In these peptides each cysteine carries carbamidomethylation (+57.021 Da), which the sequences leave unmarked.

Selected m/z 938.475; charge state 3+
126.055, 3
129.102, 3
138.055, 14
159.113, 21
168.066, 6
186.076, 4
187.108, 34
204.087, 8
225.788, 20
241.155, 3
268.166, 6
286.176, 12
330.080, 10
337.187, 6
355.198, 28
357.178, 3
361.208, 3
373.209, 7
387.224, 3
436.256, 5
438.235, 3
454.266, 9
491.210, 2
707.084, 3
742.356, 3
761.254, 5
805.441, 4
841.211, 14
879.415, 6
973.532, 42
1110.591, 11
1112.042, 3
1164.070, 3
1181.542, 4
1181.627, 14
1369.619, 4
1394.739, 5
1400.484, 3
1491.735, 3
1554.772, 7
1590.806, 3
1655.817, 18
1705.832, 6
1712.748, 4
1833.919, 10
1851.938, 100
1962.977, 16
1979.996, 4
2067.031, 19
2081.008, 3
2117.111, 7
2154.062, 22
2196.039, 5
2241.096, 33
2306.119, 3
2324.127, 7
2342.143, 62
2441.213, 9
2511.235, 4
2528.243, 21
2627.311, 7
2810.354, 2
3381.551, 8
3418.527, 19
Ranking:
1. SVVSVTSSSQPVTCNVAHPATNTKVDK | near certain
PTMs: only the fixed ones
Elemental formula: C117H197N35O43S
Share of listed intensity explained: 74%
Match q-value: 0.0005
Precursor neutral mass: 2812.403 Da
Cleavage: one end was not made by the enzyme
Peak assignments: 129.102 -> y1-18; 159.113 -> a2; 187.108 -> b2; 268.166 -> b3-18; 286.176 -> b3; 355.198 -> b4-18; 361.208 -> y3; 373.209 -> b4; 387.224 -> internal-VSVT; 454.266 -> b5-18; 805.441 -> y7; 973.532 -> y9; 1110.591 -> y10; 1112.042 -> y21-18^2; 1181.627 -> y11; 1394.739 -> y13; 1554.772 -> y14; 1655.817 -> y15; 1833.919 -> y17-18; 1851.938 -> y17; 1962.977 -> y18-17; 1979.996 -> y18; 2067.031 -> y19; 2154.062 -> y20; 2241.096 -> y21; 2324.127 -> y22-18; 2342.143 -> y22; 2441.213 -> y23; 2511.235 -> y24-17; 2528.243 -> y24; 2627.311 -> y25

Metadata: The sample was sourced from Mus musculus. Experimental condition: material: testis; genotype: wild type; time: adult; extract: immunoprecipitate. Peptides were produced with trypsin as the protease. For these measurements the instrument was Q Exactive. Fragment m/z values are singly charged equivalents where a charge could be assigned, and as recorded otherwise.